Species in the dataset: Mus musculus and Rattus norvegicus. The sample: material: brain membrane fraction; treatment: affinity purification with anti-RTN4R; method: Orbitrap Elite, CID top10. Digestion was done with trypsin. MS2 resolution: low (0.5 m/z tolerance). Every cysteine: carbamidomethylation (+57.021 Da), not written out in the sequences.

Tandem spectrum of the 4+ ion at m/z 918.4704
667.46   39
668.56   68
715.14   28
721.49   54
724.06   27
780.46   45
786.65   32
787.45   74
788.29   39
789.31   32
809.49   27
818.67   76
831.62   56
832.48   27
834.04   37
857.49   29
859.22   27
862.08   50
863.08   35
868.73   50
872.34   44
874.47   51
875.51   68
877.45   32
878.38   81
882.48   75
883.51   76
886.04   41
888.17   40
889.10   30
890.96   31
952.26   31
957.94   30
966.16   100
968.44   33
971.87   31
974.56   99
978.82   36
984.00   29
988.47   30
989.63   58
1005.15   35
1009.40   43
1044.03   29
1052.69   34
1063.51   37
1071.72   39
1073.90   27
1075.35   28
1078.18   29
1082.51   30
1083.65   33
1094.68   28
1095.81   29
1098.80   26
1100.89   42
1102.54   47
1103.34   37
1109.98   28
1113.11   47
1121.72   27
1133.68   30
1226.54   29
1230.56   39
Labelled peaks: 974.56 is b10; 668.56 is y6; 875.51 is b9; 989.63 is y9; 831.62 is y7; 721.49 is b7; 857.49 is b9-H2O; 1226.54 is y23++; 832.48 is y7 iso1; 1121.72 is b11; 859.22 is b17-H2O++
Sequences that fit: {"YAVNSADPGVFVLLACGTISSTCGQLASYPLALVR": "fairly high"}
Molecular formula: C163H260N42O50S2 | Error: -0.3 ppm | Intensity explained: 20% | Backbone bonds with an ion: 8 of 34 | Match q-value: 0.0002 | Residues the ladder does not order: Y1-D7, P8-G9, L13-L26, A27-S28, P30-R35